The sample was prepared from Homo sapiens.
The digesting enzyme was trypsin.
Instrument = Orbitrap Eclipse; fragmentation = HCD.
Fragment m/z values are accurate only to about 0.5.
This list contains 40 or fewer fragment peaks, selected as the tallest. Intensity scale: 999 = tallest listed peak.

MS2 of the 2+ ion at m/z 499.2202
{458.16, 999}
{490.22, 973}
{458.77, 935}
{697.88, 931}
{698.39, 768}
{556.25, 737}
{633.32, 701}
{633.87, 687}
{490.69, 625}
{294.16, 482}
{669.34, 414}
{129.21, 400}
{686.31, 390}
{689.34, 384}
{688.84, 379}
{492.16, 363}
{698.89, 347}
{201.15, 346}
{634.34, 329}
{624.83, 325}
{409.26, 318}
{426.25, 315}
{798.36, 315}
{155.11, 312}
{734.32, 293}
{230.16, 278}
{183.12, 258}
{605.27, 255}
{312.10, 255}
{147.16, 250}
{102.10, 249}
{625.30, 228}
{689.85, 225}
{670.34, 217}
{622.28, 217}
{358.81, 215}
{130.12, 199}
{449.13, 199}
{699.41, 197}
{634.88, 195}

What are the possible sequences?
QAEIM(+15.99)DM(+15.99)K [0.99]

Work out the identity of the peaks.
- 129.21: y1-18
- 147.16: y1
- 183.12: b2-17
- 294.16: y2
- 312.10: b3-17
- 409.26: y3
- 490.22: prec-18(2+)
- 556.25: y4
- 669.34: y5
- 670.34: y5 isotope
- 686.31: b6-18
- 798.36: y6